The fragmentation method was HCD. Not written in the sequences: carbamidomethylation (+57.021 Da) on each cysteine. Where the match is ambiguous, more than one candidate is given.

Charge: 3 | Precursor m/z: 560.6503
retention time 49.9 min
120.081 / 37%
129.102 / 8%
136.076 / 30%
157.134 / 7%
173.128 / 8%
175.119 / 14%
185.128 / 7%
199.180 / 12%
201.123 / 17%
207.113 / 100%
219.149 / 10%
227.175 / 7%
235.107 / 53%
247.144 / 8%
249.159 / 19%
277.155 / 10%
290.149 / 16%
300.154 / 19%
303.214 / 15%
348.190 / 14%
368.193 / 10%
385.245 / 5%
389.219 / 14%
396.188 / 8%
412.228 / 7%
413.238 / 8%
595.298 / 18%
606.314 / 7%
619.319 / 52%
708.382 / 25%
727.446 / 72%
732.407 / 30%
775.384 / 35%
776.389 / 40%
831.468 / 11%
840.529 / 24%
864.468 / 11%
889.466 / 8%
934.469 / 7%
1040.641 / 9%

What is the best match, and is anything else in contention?
SFLYETVLPVVEKR
How sure: confident
Next best: -

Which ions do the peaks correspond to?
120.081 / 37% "immonium F"
129.102 / 8% "none"
136.076 / 30% "immonium Y"
157.134 / 7% "none"
173.128 / 8% "int(TV-CO)"
175.119 / 14% "y1"
185.128 / 7% "none"
199.180 / 12% "none"
201.123 / 17% "int(TV)"
207.113 / 100% "a2"
219.149 / 10% "none"
227.175 / 7% "none"
235.107 / 53% "b2"
247.144 / 8% "none"
249.159 / 19% "int(LY-CO)"
277.155 / 10% "int(LY)"
290.149 / 16% "none"
300.154 / 19% "none"
303.214 / 15% "y2"
348.190 / 14% "b3"
368.193 / 10% "none"
385.245 / 5% "none"
389.219 / 14% "none"
396.188 / 8% "none"
412.228 / 7% "none"
413.238 / 8% "none"
595.298 / 18% "none"
606.314 / 7% "none"
619.319 / 52% "none"
708.382 / 25% "none"
727.446 / 72% "y6"
732.407 / 30% "none"
775.384 / 35% "none"
776.389 / 40% "none"
831.468 / 11% "none"
840.529 / 24% "y7"
864.468 / 11% "none"
889.466 / 8% "none"
934.469 / 7% "none"
1040.641 / 9% "y9"

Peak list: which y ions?
y1, y2, y6, y7 and y9.

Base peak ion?
The peak at m/z 207.113 is a2: the first 2 residues (SF), charge 1+, minus CO.

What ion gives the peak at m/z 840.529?
m/z 840.529 is identified as y7, representing the last 7 residues (LPVVEKR), charge 1+.